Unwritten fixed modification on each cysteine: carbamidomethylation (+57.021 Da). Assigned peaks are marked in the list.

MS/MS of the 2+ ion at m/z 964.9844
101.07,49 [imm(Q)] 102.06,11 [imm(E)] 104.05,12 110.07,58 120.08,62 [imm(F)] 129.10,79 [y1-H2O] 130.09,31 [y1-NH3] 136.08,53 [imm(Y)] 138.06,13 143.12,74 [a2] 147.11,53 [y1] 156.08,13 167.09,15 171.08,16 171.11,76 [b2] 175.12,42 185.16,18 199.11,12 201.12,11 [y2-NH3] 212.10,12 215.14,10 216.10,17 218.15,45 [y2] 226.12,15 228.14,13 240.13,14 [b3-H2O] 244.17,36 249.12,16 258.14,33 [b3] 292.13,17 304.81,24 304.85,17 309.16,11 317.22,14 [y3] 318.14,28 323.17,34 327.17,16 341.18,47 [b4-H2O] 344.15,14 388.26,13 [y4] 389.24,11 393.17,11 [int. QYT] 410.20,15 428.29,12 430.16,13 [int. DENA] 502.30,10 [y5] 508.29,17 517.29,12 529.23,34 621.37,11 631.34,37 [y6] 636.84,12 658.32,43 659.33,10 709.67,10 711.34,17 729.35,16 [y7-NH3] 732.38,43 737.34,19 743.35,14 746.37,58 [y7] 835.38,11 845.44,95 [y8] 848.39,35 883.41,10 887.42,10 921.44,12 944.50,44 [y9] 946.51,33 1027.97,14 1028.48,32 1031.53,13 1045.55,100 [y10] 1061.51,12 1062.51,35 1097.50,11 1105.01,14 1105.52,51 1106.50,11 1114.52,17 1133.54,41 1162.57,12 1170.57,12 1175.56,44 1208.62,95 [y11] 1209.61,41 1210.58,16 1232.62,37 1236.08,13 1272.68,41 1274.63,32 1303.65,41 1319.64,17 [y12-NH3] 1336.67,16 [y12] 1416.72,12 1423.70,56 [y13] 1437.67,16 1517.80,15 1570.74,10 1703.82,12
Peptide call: GISTFSQYTVVDENAVAK (0.99)
Mods: none
Chemical formula: C85H133N21O30
Monoisotopic mass: 1927.9527 Da
Mass error: +0.8 ppm
Share of listed intensity explained: 46%
Bond coverage: 15 of 17
From protein: Alcohol dehydrogenase 1A (ADH1A, P07327)
Residues: 143-160
Taxon: Homo sapiens
Neutral mass: 1927.954 Da
Residues whose order the peaks leave open: G1-I2, T4-F5

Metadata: The sample was obtained from Homo sapiens. Ion dissociation was performed by HCD.